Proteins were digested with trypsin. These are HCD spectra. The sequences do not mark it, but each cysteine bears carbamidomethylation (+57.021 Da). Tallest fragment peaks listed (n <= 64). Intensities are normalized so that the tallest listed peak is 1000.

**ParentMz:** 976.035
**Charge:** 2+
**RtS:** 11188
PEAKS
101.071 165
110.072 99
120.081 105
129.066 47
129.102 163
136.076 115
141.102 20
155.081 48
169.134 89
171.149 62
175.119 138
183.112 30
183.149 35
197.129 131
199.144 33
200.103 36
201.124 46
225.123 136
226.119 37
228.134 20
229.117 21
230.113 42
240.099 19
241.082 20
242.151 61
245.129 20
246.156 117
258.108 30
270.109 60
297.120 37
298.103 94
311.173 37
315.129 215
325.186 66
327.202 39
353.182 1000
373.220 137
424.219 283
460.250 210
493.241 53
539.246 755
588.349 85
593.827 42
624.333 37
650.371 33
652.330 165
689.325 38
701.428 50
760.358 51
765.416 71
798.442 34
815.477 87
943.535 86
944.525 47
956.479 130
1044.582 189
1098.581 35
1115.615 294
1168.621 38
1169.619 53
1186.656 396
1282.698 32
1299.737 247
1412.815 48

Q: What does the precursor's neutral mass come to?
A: The neutral mass is 1950.055 Da, from (m/z − 1.00728) × 2.

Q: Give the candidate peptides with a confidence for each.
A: [Gln->pyro-Glu]-QLQADILAATQNLKSPTR (confidence 99%)

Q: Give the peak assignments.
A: {"y1": 175.119, "y3": 373.220, "y4": 460.250, "y5": 588.349, "y6": 701.428, "y7": 815.477, "y8": 943.535, "y9": 1044.582, "y10": 1115.615, "y11": 1186.656, "y11 2+": 593.827, "y12": 1299.737, "y12 2+": 650.371, "y13": 1412.815, "b2": 225.123, "b3": 353.182, "b4": 424.219, "b5": 539.246, "b6": 652.330, "b7": 765.416, "y7-NH3": 798.442, "y10-NH3": 1098.581, "y11-NH3": 1169.619, "y12-NH3": 1282.698, "a2": 197.129, "a3": 325.186, "a6": 624.333, "internal-QA": 200.103, "internal-DI-CO": 201.124, "internal-NL": 228.134, "internal-DI": 229.117, "internal-TQ": 230.113, "internal-LQ": 242.151, "internal-QAD": 315.129, "immonium Q": 101.071}

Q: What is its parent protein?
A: Transmembrane protein 119 (TMEM119, Q4V9L6), residues 171 to 188.

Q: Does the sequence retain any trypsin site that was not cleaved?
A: Missed cleavage count: 1; located after K14.